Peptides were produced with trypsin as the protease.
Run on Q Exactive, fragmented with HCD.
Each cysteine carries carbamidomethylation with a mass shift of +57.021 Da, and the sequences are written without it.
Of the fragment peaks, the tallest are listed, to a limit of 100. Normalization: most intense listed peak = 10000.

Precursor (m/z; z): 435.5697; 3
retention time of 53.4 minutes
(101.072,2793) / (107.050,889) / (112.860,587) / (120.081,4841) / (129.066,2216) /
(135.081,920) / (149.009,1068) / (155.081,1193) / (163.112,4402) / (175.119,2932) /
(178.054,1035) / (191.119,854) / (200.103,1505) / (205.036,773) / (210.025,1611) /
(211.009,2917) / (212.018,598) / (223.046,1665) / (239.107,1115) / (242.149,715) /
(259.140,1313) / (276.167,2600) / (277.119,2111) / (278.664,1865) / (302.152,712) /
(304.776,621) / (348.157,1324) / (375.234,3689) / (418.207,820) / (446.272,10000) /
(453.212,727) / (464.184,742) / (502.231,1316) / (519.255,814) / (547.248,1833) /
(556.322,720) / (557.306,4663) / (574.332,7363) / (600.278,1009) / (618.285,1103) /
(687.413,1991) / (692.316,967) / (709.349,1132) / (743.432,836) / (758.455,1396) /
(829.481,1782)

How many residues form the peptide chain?
It contains 13 residues.

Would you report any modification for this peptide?
No modification to report.

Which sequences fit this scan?
AGAFEAALQAVTR
Conf.: 99%
Not ruled out: none

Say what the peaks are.
a2 (101.072); imm(F) (120.081); b2 (129.066); y1 (175.119); b3 (200.103); LQ internal (242.149); y2-NH3 (259.140); y2 (276.167); FE internal (277.119); y5-H2O++ (278.664); AFE internal (348.157); y3 (375.234); y4 (446.272); a6 (519.255); b6 (547.248); y5-H2O (556.322); y5-NH3 (557.306); y5 (574.332); b7-H2O (600.278); b7 (618.285); y6 (687.413); y7 (758.455); y8 (829.481)

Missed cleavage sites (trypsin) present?
Zero.

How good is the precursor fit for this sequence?
The error is -0.9 ppm, given a calculated m/z of 435.5701.

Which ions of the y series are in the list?
y1, y2, y3, y4, y5, y6, y7 and y8.